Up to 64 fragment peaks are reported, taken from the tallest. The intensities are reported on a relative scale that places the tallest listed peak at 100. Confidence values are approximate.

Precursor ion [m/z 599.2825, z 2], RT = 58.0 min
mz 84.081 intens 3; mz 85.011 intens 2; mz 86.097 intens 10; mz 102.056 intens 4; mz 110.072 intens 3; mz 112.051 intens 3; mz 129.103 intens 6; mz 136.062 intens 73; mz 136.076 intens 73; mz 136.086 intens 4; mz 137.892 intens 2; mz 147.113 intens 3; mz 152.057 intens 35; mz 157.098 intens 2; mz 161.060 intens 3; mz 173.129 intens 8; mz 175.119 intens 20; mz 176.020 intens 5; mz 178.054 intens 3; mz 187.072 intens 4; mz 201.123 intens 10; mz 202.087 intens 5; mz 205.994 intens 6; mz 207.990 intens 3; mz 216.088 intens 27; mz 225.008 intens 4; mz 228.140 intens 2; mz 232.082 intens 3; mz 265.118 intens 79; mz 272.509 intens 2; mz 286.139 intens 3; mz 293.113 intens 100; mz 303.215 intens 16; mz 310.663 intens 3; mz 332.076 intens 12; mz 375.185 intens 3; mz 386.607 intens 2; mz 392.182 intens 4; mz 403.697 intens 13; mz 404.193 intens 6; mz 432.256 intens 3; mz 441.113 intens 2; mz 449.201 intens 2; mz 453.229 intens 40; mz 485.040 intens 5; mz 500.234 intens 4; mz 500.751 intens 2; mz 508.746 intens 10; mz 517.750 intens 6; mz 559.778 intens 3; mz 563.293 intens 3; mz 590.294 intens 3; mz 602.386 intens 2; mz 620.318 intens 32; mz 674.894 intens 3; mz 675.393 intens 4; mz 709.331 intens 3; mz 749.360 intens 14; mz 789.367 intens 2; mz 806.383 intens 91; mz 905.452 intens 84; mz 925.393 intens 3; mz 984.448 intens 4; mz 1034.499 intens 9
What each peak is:
- y1, 175.12
- y2, 303.22
- y3, 432.26
- y4, 563.29
- y5, 620.32
- y5^2, 310.66
- y6, 749.36
- y6^2, 375.19
- y7, 806.38
- y7^2, 403.70
- y8, 905.45
- y8^2, 453.23
- y9, 1034.50
- y9^2, 517.75
- b2, 293.11
- b3, 392.18
- b4, 449.20
- y9-H2O^2, 508.75
- a2, 265.12
- int. VG-CO, 129.10
- int. VG, 157.10
- int. GE, 187.07
- int. EVG, 286.14
- immonium K-NH3, 84.08
- immonium E, 102.06
- immonium Y, 136.08
Proposed peptide: YEVGEGMEKR
Conf.: confident, 99%
Molecular formula: C50H80N14O18S
Error: +0.7 ppm
Bond coverage: 9 of 9
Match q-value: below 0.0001
Species: Staphylococcus aureus
Observed mass: 1196.550 Da
Stretches of unproven order: none

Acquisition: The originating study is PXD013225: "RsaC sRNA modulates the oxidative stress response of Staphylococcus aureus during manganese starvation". Taxonomy: Staphylococcus aureus. Conditions of this sample: material: cytoplasmic proteins; method: label-free nanoLC-MS/MS. Digestion protease: trypsin.